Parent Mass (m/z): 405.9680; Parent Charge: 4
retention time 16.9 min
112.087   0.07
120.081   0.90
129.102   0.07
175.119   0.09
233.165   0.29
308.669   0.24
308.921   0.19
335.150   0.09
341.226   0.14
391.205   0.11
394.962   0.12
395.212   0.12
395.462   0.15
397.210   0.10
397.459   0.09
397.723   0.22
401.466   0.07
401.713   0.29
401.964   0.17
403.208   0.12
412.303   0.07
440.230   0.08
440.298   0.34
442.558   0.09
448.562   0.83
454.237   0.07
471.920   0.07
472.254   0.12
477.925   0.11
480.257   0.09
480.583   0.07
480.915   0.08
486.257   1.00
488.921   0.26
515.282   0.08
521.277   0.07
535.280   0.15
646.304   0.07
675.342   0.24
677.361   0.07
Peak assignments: 175.119 [y1+ +R], 335.150 [y2+ +C[Carbamidomethyl]], 403.208 [y7++], 308.669 [y10++++ +RNR], 454.237 [y11+++ +E], 515.282 [b9++], 646.304 [y5-NH3+], 472.254 [y8-H2O++], 233.165 [a2+], 401.466 [precursor-H2O++++], 401.713 [precursor-NH3++++], 112.087 [imm(R-NH3)], 120.081 [imm(F)], 308.921 [y10++++ M+1], 401.964 [precursor-NH3++++ M+1]
Top hit: FLERNRAAATRC[Carbamidomethyl]R (0.90)
Elemental formula: C66H113N27O19S
Theoretical neutral mass: 1619.8427 Da
Mass error: +0.1 ppm
Bond coverage: 6 of 12
Taxon: Homo sapiens

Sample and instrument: Sampled organism(s): Homo sapiens. Recorded for this sample: strain: U2OS; extract: His10-SUMO-2 conjugate purification (denaturing). Digested with trypsin. The data were collected using HCD fragmentation.